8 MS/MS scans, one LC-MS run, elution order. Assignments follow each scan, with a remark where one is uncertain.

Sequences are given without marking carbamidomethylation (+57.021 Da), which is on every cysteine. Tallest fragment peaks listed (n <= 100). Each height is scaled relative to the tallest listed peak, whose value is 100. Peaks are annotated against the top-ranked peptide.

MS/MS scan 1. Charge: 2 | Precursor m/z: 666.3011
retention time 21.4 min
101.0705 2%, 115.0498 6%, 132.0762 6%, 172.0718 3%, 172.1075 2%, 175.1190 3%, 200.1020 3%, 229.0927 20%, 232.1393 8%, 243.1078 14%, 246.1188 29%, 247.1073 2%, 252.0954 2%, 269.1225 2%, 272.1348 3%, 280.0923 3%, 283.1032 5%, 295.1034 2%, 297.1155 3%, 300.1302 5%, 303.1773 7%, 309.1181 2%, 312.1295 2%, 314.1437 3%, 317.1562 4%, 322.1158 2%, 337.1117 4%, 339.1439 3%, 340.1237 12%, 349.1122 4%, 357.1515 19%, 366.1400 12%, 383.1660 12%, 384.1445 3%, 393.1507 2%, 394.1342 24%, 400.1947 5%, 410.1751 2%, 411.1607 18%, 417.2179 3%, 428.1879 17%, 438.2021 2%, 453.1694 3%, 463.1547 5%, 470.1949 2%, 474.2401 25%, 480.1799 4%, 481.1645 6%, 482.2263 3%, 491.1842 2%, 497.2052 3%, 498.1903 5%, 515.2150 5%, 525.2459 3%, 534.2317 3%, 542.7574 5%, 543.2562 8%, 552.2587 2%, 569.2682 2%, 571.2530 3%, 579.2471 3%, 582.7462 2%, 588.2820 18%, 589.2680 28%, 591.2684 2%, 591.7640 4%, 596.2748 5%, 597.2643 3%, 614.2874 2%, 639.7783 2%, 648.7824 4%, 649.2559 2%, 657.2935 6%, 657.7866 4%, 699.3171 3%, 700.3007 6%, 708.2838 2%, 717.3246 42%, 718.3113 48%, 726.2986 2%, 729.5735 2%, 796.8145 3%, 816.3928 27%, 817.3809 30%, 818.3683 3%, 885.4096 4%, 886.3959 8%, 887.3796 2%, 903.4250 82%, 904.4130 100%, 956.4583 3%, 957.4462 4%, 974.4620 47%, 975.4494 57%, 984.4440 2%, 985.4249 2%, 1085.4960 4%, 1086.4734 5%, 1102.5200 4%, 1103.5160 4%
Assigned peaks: 101.0705 (immonium Q); 115.0498 (b2); 172.0718 (internal GN); 172.1075 (internal QA-CO); 175.1190 (y1); 200.1020 (internal QA); 229.0927 (b3); 232.1393 (y2); 243.1078 (internal NQ); 300.1302 (internal GNQ); 303.1773 (y3); 314.1437 (internal NQA); 339.1439 (b4-H2O); 340.1237 (b4-NH3); 357.1515 (b4); 400.1947 (y4-NH3); 410.1751 (b5-H2O); 411.1607 (b5-NH3); 417.2179 (y4); 428.1879 (b5); 474.2401 (y5); 497.2052 (b6-H2O); 498.1903 (b6-NH3); 515.2150 (b6); 543.2562 (y11-H2O++); 552.2587 (y11++); 589.2680 (y6); 596.2748 (b7-H2O); 597.2643 (b7-NH3); 614.2874 (b7); 657.2935 (precursor-H2O++); 657.7866 (precursor-NH3++); 700.3007 (y7-H2O); 718.3113 (y7); 726.2986 (b8-NH3); 817.3809 (y8); 886.3959 (y9-H2O); 887.3796 (y9-NH3); 904.4130 (y9); 957.4462 (y10-H2O); 975.4494 (y10); 1085.4960 (y11-H2O); 1086.4734 (y11-NH3); 1103.5160 (y11)
Suggested sequence: GGNQASVEN[+0.9840]GNAGR
Confidence: 65%
Other candidates: GGNQASVENGNAGR isolated at M+1 [30%]

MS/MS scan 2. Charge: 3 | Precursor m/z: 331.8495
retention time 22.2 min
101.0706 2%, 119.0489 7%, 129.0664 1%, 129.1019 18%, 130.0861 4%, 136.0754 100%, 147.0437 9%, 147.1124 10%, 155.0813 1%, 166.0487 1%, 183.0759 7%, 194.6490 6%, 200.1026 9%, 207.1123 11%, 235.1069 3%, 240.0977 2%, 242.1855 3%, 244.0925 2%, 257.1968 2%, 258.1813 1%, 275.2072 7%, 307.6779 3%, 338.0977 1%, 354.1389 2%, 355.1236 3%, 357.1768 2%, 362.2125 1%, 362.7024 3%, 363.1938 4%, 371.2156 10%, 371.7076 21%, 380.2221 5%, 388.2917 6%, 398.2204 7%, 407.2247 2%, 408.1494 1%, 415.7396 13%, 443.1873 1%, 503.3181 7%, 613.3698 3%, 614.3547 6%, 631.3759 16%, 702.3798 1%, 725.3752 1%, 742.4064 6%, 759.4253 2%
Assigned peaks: 101.0706 (immonium Q); 129.1019 (y1-H2O); 130.0861 (y1-NH3); 136.0754 (immonium Y); 147.1124 (y1); 194.6490 (y3++); 200.1026 (internal AQ); 207.1123 (a2); 235.1069 (b2); 242.1855 (internal LK); 244.0925 (internal QD); 257.1968 (y2-H2O); 258.1813 (y2-NH3); 275.2072 (y2); 307.6779 (y5-NH3++); 357.1768 (internal QDL); 371.2156 (y6-H2O++); 371.7076 (y6-NH3++); 380.2221 (y6++); 388.2917 (y3); 407.2247 (y7-NH3++); 415.7396 (y7++); 443.1873 (internal AQQD); 503.3181 (y4); 613.3698 (y5-H2O); 614.3547 (y5-NH3); 631.3759 (y5); 742.4064 (y6-NH3)
Suggested sequence: YAQQDLKK
Confidence: 99%
Other candidates: none found
Elemental formula: C44H72N12O14
Intensity explained: 83%

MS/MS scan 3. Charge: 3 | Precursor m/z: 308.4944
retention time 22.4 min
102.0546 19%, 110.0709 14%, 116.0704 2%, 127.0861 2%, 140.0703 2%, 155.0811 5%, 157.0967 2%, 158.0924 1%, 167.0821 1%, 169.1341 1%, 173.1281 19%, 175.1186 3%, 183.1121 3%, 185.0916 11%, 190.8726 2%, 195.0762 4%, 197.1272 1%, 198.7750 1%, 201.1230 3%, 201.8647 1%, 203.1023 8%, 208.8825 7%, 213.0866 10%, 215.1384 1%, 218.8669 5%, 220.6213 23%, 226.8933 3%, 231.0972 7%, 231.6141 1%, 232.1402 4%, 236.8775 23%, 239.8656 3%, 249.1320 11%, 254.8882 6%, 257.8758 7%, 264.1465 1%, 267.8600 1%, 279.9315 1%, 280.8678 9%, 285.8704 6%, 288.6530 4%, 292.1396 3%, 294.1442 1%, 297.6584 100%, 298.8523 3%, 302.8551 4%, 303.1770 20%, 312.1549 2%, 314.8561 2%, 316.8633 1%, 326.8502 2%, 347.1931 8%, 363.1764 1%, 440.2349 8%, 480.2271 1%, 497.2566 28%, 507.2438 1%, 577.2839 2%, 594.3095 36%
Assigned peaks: 102.0546 (a1); 110.0709 (immonium H); 127.0861 (internal PG-CO); 155.0811 (internal PG); 158.0924 (y1-NH3); 169.1341 (internal VP-CO); 173.1281 (internal TV-CO); 175.1186 (y1); 183.1121 (internal TV-H2O); 197.1272 (internal VP); 198.7750 (y6+++); 201.1230 (internal TV); 203.1023 (a2); 213.0866 (b2-H2O); 220.6213 (y4++); 231.0972 (b2); 232.1402 (y2); 249.1320 (y5++); 292.1396 (internal PGH); 297.6584 (y6++); 303.1770 (y3); 312.1549 (b3-H2O); 347.1931 (y7++); 363.1764 (internal PGHA); 440.2349 (y4); 480.2271 (y5-NH3); 497.2566 (y5); 577.2839 (y6-NH3); 594.3095 (y6)
Suggested sequence: [+42.0106]-STVPGHAGR
Confidence: 99%
Other candidates: none found
Elemental formula: C38H62N14O13
Intensity explained: 74%

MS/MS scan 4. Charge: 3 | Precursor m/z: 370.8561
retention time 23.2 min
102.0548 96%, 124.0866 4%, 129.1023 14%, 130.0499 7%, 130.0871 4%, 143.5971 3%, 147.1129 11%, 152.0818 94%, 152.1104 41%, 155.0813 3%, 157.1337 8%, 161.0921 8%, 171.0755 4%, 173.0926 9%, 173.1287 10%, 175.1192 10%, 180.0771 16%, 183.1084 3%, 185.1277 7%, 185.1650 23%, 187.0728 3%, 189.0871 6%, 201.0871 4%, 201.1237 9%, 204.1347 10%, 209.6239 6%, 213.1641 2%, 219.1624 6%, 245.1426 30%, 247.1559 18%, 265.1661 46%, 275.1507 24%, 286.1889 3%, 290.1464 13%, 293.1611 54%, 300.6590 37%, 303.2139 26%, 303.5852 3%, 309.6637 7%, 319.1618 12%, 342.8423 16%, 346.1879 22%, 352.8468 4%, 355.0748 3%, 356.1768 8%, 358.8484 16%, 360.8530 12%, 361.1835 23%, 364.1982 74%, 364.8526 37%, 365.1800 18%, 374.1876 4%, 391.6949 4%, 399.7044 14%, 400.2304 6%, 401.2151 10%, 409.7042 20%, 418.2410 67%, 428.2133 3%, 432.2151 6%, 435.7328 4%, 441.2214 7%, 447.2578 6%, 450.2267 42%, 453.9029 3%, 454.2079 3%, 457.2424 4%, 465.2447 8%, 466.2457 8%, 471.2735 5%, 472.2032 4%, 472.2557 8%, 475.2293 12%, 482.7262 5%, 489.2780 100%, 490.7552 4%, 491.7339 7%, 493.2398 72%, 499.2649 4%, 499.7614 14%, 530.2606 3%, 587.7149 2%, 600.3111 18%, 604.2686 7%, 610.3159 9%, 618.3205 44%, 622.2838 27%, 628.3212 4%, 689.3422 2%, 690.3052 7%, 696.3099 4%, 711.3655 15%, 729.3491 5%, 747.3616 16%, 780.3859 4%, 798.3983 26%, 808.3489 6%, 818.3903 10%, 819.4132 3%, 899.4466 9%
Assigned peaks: 102.0548 (immonium E); 129.1023 (y1-H2O); 130.0871 (y1-NH3); 143.5971 (y2-NH3++); 147.1129 (y1); 152.0818 (a1); 152.1104 (y2++); 157.1337 (internal IA-CO); 173.0926 (internal AE-CO); 180.0771 (b1); 185.1277 (internal IA); 187.0728 (internal AD); 201.0871 (internal AE); 209.6239 (y3++); 245.1426 (y4++); 265.1661 (a2); 275.1507 (b2-H2O); 286.1889 (y2-NH3); 293.1611 (b2); 300.6590 (y5-H2O++); 303.2139 (y2); 309.6637 (y5++); 346.1879 (b3-H2O); 364.1982 (b3); 364.8526 (precursor-H2O+++); 365.1800 (precursor-NH3+++); 374.1876 (y6++); 400.2304 (y3-H2O); 401.2151 (y3-NH3); 409.7042 (y7++); 418.2410 (y3); 457.2424 (y8-H2O++); 465.2447 (a4); 466.2457 (y8++); 472.2557 (y4-NH3); 475.2293 (b4-H2O); 482.7262 (b8++); 489.2780 (y4); 493.2398 (b4); 600.3111 (y5-H2O); 604.2686 (b5-H2O); 618.3205 (y5); 622.2838 (b5); 729.3491 (y6-H2O); 747.3616 (y6); 808.3489 (b7)
Suggested sequence: [+42.0106]-HIAEEADRK
Confidence: 99%
Other candidates: none found
Elemental formula: C46H75N15O17
Intensity explained: 71%
Another precursor seems to contribute: IVTSTYKDGK, 3+, precursor 371.20. Ions: 204.1347 (y2); 319.1618 (y3); 447.2578 (y4); 610.3159 (y5); 711.3655 (y6); 798.3983 (y7); 899.4466 (y8)

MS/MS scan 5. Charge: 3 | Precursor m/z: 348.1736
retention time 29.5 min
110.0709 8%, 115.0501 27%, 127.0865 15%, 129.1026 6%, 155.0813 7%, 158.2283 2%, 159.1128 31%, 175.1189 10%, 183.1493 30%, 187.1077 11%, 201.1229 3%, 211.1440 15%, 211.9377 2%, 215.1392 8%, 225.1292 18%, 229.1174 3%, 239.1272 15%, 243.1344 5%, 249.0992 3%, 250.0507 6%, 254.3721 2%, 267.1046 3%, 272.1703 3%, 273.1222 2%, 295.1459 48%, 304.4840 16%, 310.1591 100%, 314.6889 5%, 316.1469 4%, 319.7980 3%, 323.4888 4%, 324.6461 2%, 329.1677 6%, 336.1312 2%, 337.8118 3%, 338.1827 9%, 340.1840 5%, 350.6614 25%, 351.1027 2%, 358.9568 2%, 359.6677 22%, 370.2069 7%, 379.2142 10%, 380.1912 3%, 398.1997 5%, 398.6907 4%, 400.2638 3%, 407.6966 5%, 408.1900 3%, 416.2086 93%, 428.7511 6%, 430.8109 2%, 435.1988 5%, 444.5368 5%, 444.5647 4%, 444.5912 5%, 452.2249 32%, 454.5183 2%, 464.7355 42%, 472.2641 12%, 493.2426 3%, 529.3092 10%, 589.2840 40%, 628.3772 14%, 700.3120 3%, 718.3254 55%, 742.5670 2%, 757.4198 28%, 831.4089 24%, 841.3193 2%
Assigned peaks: 110.0709 (immonium H); 115.0501 (b2); 127.0865 (internal GP-CO); 155.0813 (internal GP); 175.1189 (y1); 183.1493 (internal PL-CO); 211.1440 (internal PL); 215.1392 (internal LE-CO); 243.1344 (internal LE); 295.1459 (y4++); 310.1591 (y7+++); 329.1677 (y8+++); 338.1827 (y2); 340.1840 (internal PLE); 350.6614 (y5-H2O++); 359.6677 (y5++); 380.1912 (internal LEH); 407.6966 (y6-NH3++); 416.2086 (y6++); 435.1988 (y3-NH3); 452.2249 (y3); 464.7355 (y7++); 493.2426 (y8++); 589.2840 (y4); 700.3120 (y5-H2O); 718.3254 (y5); 831.4089 (y6)
Suggested sequence: GGPLEHNYR
Confidence: 99%
Other candidates: none found
Elemental formula: C45H67N15O14
Intensity explained: 70%

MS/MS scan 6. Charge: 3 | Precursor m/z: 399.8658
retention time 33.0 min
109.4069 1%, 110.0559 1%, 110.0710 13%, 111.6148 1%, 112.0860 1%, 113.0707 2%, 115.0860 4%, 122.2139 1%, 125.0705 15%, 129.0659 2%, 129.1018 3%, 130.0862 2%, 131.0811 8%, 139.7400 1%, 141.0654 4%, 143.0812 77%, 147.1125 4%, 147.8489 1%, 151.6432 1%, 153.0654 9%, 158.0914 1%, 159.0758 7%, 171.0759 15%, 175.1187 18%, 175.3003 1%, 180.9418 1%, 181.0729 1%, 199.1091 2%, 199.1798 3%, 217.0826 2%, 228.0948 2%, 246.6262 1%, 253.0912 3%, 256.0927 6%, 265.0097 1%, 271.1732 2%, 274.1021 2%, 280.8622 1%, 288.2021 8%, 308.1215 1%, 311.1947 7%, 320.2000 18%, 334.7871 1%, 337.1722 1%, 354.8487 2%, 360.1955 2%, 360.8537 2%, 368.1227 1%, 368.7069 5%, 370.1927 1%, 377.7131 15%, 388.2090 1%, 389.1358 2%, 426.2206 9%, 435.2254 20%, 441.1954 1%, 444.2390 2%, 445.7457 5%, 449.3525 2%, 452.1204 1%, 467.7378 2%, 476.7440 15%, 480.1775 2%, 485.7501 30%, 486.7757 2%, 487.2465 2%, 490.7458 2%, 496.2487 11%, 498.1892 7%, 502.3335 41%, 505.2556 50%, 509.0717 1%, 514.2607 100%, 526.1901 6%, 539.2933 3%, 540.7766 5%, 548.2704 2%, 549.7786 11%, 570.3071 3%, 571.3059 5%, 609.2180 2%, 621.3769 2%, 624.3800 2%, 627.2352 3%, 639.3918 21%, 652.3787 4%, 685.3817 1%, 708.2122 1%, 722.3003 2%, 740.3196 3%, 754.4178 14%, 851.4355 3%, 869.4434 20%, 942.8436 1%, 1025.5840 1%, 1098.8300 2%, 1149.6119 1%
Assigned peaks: 110.0710 (immonium H); 112.0860 (immonium R-NH3); 129.0659 (internal AG); 131.0811 (internal GT-CO); 141.0654 (internal GT-H2O); 143.0812 (a2); 153.0654 (b2-H2O); 158.0914 (y1-NH3); 159.0758 (internal GT); 171.0759 (b2); 175.1187 (y1); 217.0826 (internal TD); 228.0948 (b3); 253.0912 (internal DH); 256.0927 (internal GTD-H2O); 271.1732 (y2-NH3); 274.1021 (internal GTD); 288.2021 (y2); 311.1947 (y5-H2O++); 320.2000 (y5++); 368.7069 (y6-H2O++); 377.7131 (y6++); 426.2206 (y7-H2O++); 435.2254 (y7++); 476.7440 (y8-H2O++); 485.7501 (y8++); 502.3335 (y4); 505.2556 (y9-H2O++); 514.2607 (y9++); 540.7766 (y10-H2O++); 549.7786 (y10++); 621.3769 (y5-H2O); 639.3918 (y5); 754.4178 (y6); 851.4355 (y7-H2O); 869.4434 (y7)
Suggested sequence: [+42.0106]-GAGTDDHTLIR
Confidence: 99%
Other candidates: none found
Elemental formula: C49H80N16O19
Intensity explained: 79%

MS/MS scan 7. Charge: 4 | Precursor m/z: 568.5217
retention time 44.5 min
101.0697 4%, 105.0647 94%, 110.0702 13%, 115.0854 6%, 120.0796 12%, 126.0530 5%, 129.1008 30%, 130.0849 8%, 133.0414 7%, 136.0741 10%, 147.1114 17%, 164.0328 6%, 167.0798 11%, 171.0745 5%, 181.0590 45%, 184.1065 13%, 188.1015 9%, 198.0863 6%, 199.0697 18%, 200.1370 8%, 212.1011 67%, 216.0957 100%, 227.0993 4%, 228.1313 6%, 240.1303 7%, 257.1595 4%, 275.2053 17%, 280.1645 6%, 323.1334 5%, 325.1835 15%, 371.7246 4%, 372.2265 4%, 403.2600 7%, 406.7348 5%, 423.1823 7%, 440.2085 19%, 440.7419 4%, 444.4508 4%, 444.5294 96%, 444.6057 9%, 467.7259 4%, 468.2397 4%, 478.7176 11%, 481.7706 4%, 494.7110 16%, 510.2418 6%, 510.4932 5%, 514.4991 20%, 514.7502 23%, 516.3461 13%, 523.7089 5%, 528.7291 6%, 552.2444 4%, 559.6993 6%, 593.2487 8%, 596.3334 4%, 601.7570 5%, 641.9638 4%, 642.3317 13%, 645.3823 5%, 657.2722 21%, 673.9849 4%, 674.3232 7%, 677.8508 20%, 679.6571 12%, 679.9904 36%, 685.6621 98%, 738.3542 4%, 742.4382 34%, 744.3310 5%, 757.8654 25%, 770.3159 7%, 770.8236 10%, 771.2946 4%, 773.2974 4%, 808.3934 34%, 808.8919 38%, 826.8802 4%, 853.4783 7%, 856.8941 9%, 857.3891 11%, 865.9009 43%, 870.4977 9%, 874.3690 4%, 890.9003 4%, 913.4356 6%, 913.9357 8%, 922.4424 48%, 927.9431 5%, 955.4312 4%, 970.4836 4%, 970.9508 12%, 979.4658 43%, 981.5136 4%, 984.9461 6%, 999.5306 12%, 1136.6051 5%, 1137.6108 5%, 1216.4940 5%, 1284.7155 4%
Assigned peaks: 101.0697 (immonium Q); 110.0702 (immonium H); 120.0796 (immonium F); 129.1008 (y1-H2O); 130.0849 (y1-NH3); 133.0414 (immonium C(cam)); 147.1114 (y1); 184.1065 (internal PN-CO); 188.1015 (a2); 198.0863 (b2-H2O); 199.0697 (b2-NH3); 200.1370 (internal NL-CO); 212.1011 (internal PN); 216.0957 (b2); 227.0993 (internal PE); 228.1313 (internal NL); 257.1595 (internal QK); 275.2053 (y2); 325.1835 (internal PNL); 371.7246 (y6++); 372.2265 (y6++ M+1); 403.2600 (y3); 440.2085 (internal PNLD); 468.2397 (internal QPEL); 514.4991 (y17++++); 514.7502 (y17++++ M+1); 516.3461 (y4); 596.3334 (internal PELQK); 642.3317 (y10++); 645.3823 (y5); 677.8508 (y11++); 685.6621 (y17+++); 742.4382 (y6); 757.8654 (y12++); 808.3934 (y13++); 808.8919 (y13++ M+1); 853.4783 (y7-NH3); 856.8941 (y14-H2O++); 857.3891 (y14-NH3++); 865.9009 (y14++); 870.4977 (y7); 913.4356 (y15-H2O++); 913.9357 (y15-NH3++); 922.4424 (y15++); 970.9508 (y16-NH3++); 979.4658 (y16++); 981.5136 (y8-H2O); 999.5306 (y8); 1136.6051 (y9); 1137.6108 (y9 M+1)
Suggested sequence: SQPNLDTCAFHEQPELQKK isolated at M+1
Confidence: 60%
Other candidates: SQPN[+0.9840]LDTCAFHEQPELQKK [30%]

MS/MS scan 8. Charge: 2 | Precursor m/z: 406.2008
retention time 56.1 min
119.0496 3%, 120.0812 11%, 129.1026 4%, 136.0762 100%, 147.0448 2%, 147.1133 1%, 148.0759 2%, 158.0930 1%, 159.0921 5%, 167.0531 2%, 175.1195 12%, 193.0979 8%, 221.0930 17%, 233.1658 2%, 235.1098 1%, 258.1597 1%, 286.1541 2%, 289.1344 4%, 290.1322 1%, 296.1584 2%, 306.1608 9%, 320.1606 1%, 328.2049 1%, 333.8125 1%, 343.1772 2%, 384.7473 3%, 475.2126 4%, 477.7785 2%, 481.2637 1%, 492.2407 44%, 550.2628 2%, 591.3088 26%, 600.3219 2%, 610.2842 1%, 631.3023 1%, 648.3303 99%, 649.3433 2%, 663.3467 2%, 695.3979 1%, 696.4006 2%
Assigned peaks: 136.0762 (immonium Y); 158.0930 (y1-NH3); 159.0921 (immonium W); 175.1195 (y1); 193.0979 (a2); 221.0930 (b2); 258.1597 (internal VW-CO); 286.1541 (internal VW); 289.1344 (y2-NH3); 296.1584 (y4++); 306.1608 (y2); 320.1606 (b3); 343.1772 (internal GVW); 475.2126 (y3-NH3); 492.2407 (y3); 591.3088 (y4); 631.3023 (y5-NH3); 648.3303 (y5)
Suggested sequence: YGVWMR
Confidence: 99%
Other candidates: none found
Elemental formula: C38H54N10O8S
Intensity explained: 88%

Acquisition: In terms of species, the sample is from Homo sapiens. Proteins were proteolysed with trypsin. Tandem mass spectra were obtained by HCD.